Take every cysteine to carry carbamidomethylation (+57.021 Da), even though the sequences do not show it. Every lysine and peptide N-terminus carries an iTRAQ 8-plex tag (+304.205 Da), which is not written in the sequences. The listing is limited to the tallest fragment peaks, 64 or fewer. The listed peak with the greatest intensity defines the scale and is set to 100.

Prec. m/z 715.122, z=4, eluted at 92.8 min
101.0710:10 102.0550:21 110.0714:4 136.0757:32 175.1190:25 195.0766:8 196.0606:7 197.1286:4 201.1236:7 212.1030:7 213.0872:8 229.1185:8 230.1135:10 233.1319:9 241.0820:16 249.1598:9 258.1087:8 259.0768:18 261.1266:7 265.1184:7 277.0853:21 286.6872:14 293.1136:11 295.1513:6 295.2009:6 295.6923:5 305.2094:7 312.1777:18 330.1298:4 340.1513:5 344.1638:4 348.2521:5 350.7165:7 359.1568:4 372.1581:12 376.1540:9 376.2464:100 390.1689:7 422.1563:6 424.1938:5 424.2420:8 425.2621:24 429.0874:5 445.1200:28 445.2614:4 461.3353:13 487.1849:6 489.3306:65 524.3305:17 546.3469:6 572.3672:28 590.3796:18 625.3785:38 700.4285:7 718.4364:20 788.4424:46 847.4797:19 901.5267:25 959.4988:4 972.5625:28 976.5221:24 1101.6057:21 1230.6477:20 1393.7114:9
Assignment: ALTQEEVEM[Oxidation]LYEEALYTVLHR 0.99
Chemical formula: C120[13C]7H201N30[15N]O41S
Explained intensity: 85%
Neutral mass: 2856.459 Da
Residues whose order the peaks leave open: V7-L10
Peak labels: 101.0710 is Q immonium, 102.0550 is E immonium, 110.0714 is H immonium, 136.0757 is Y immonium, 175.1190 is y1, 201.1236 is int TV, 212.1030 is int TQ-H2O, 229.1185 is int EV, 230.1135 is int TQ, 233.1319 is int M[Oxidation]L-CO, 258.1087 is int QE, 259.0768 is int EM[Oxidation]-H2O, 261.1266 is int M[Oxidation]L, 265.1184 is int YT, 277.0853 is int EM[Oxidation], 293.1136 is int YE, 295.1513 is y2-NH3, 305.2094 is whole tag, 312.1777 is y2, 330.1298 is int EEA, 348.2521 is a1, 359.1568 is int TQE, 372.1581 is int EM[Oxidation]L-H2O, 376.1540 is int VEM[Oxidation], 376.2464 is b1, 390.1689 is int EM[Oxidation]L, 422.1563 is int YEE, 424.1938 is int M[Oxidation]LY, 425.2621 is y3, 461.3353 is a2, 489.3306 is b2, 524.3305 is y4, 572.3672 is b3-H2O, 590.3796 is b3, 625.3785 is y5, 700.4285 is b4-H2O, 718.4364 is b4, 788.4424 is y6, 847.4797 is b5, 901.5267 is y7, 959.4988 is b6-NH3, 972.5625 is y8, 976.5221 is b6, 1101.6057 is y9, 1230.6477 is y10, 1393.7114 is y11

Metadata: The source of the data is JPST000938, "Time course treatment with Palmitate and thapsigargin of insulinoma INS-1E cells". The sample was prepared from Rattus rattus. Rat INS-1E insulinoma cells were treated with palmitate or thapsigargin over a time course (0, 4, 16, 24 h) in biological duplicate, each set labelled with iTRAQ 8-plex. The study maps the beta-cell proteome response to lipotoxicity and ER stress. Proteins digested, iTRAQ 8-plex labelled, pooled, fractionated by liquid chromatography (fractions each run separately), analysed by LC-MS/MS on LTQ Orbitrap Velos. Conditions of this sample: material: INS-1E insulinoma cells; strain: INS-1E. The proteins underwent trypsin digestion. Instrument: LTQ Orbitrap Velos (fragmentation by HCD).